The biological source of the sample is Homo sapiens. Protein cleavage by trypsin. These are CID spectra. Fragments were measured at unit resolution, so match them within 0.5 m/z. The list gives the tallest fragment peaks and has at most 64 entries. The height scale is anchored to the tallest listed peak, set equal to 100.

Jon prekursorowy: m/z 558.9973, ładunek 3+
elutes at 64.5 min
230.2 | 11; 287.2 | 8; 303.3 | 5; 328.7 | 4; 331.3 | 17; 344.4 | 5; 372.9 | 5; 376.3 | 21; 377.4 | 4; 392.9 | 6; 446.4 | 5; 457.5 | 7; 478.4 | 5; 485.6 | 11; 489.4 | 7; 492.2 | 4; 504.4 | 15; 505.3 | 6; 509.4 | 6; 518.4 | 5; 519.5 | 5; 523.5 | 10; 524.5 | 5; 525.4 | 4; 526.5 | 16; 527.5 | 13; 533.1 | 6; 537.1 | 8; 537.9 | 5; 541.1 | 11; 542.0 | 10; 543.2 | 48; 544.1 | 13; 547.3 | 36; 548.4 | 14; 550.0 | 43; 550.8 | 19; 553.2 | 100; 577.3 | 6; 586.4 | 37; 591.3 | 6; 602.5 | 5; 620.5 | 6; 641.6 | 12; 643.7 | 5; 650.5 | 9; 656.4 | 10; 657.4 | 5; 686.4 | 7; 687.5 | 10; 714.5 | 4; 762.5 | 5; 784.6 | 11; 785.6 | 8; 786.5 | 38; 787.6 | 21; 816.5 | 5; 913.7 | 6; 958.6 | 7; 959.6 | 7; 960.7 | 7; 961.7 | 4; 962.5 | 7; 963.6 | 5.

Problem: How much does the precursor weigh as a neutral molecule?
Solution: 1673.970 Da = 3 × (m/z − 1.00728).

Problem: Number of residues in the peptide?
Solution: It has 11 residues.

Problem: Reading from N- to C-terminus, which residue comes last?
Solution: That is lysine (K).

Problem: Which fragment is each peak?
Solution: 376.3 is y1+, 504.4 is y2+, 591.3 is y3+, 762.5 is y5+, 446.4 is y6++, 331.3 is b1+, 656.4 is b4+, 784.6 is b5+, 392.9 is b5++, 913.7 is b6+, 457.5 is b6++, 543.2 is b8++, 586.4 is b9++, 650.5 is b10++, 687.5 is y4-H2O+, 641.6 is b10-H2O++, 303.3 is a1+, 553.2 is p-H2O+++, 377.4 is y1+ isotope, 505.3 is y2+ isotope, 657.4 is b4+ isotope

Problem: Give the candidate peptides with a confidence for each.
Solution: (tmt)-TIVLQEGNSQK(tmt) (very high, 99%)

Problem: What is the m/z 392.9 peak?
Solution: The identity of the m/z 392.9 peak is b5++: the first 5 residues (TIVLQ), charge 2+.

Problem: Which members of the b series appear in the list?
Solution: b1, b4, b5, b6, b8, b9 and b10.